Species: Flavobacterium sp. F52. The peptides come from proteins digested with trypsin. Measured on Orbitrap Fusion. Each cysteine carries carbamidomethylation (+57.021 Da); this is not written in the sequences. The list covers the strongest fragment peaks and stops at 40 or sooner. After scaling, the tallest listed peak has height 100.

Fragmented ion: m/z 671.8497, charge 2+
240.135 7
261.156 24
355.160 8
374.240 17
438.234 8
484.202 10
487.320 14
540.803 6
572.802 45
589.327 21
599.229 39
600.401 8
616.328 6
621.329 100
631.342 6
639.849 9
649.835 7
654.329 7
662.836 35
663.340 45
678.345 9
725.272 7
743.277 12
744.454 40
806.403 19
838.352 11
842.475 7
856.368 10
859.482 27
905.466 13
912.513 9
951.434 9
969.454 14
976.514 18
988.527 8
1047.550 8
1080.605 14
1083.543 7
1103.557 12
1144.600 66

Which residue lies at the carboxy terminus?
Lysine [K].

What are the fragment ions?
[(240.135, "b2+"), (261.156, "y2+"), (355.160, "b3+"), (374.240, "y3+"), (484.202, "b4+"), (487.320, "y4+"), (599.229, "b5+"), (600.401, "y5+"), (616.328, "y11++"), (662.836, "parent-H2O++"), (663.340, "parent-NH3++"), (725.272, "b7-H2O+"), (743.277, "b7+"), (744.454, "y7+"), (838.352, "b8-H2O+"), (842.475, "y8-NH3+"), (856.368, "b8+"), (859.482, "y8+"), (951.434, "b9-H2O+"), (969.454, "b9+"), (988.527, "y9+"), (1103.557, "y10+")]

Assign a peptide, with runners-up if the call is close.
(pyro)-QKDEDGSLLINK, probability 90%
Further peaks fit a co-eluting peptide: TPPAAVQLM(ox)EAAK [z=2] - b5+ 438.234, y6+ 678.345, y7+ 806.403, y9+ 976.514, y10+ 1047.550, y11+ 1144.600